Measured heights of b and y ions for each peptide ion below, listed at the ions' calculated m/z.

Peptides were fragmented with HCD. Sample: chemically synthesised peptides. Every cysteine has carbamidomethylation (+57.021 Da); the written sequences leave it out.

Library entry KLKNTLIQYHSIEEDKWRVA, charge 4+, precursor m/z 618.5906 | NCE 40
BEGIN PEAKS
242.186		21 <b(2)>
330.203		3 <y(5)²⁺>
345.224		29 <y(3)>
349.732		3 <b(6)²⁺>
370.281		15 <b(3)>
387.716		12 <y(6)²⁺>
516.759		3 <y(8)²⁺>
531.304		100 <y(4)>
554.274		3 <y(13)³⁺>
573.301		6 <y(9)²⁺>
585.372		9 <b(5)>
616.817		9 <y(10)²⁺>
659.399		68 <y(5)>
685.347		32 <y(11)²⁺>
698.456		21 <b(6)>
766.878		9 <y(12)²⁺>
774.426		21 <y(6)>
830.908		6 <y(13)²⁺>
887.450		9 <y(14)²⁺>
903.468		21 <y(7)>
1032.511		29 <y(8)>
1145.595		18 <y(9)>
1232.627		41 <y(10)>
1369.686		6 <y(11)>
END PEAKS

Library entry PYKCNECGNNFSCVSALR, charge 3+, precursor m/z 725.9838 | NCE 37
BEGIN PEAKS
175.119		27 <y(1)>
261.123		10 <b(2)>
288.203		8 <y(2)>
359.240		9 <y(3)>
389.218		5 <b(3)>
446.272		47 <y(4)>
476.686		2 <b(7)²⁺>
545.341		35 <y(5)>
549.249		6 <b(4)>
562.218		2 <b(9)²⁺>
619.240		4 <b(10)²⁺>
663.292		2 <b(5)>
705.371		53 <y(6)>
792.403		100 <y(7)>
939.472		31 <y(8)>
952.365		2 <b(7)>
1009.387		2 <b(8)>
1053.515		11 <y(9)>
1123.430		5 <b(9)>
1167.557		2 <y(10)>
1224.579		8 <y(11)>
1384.610		2 <y(12)>
END PEAKS

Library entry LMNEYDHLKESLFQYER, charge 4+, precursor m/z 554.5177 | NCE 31
BEGIN PEAKS
175.119		36 <y(1)>
245.132		25 <b(2)>
298.145		3 <y(4)²⁺>
304.162		17 <y(2)>
359.175		4 <b(3)>
371.680		10 <y(5)²⁺>
467.225		100 <y(3)>
576.618		6 <y(13)³⁺>
595.283		97 <y(4)>
600.306		13 <y(9)²⁺>
619.632		3 <y(14)³⁺>
656.848		4 <y(10)²⁺>
657.646		23 <y(15)³⁺>
680.814		6 <b(11)²⁺>
701.326		16 <y(16)³⁺>
725.378		22 <y(11)²⁺>
737.356		8 <b(12)²⁺>
742.352		71 <y(5)>
782.891		19 <y(12)²⁺>
855.436		17 <y(6)>
864.423		39 <y(13)²⁺>
903.367		4 <b(7)>
928.944		16 <y(14)²⁺>
942.468		17 <y(7)>
985.966		19 <y(15)²⁺>
1071.510		17 <y(8)>
1199.605		8 <y(9)>
END PEAKS

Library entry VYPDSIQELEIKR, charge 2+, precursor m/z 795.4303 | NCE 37
BEGIN PEAKS
175.119		44 <y(1)>
263.139		8 <b(2)>
303.214		13 <y(2)>
416.298		23 <y(3)>
514.809		2 <y(8)²⁺>
545.341		18 <y(4)>
558.325		4 <y(9)²⁺>
615.838		4 <y(10)²⁺>
658.425		36 <y(5)>
664.364		30 <y(11)²⁺>
745.896		3 <y(12)²⁺>
787.467		54 <y(6)>
915.526		100 <y(7)>
1028.610		22 <y(8)>
1115.642		58 <y(9)>
1230.669		49 <y(10)>
1327.722		81 <y(11)>
END PEAKS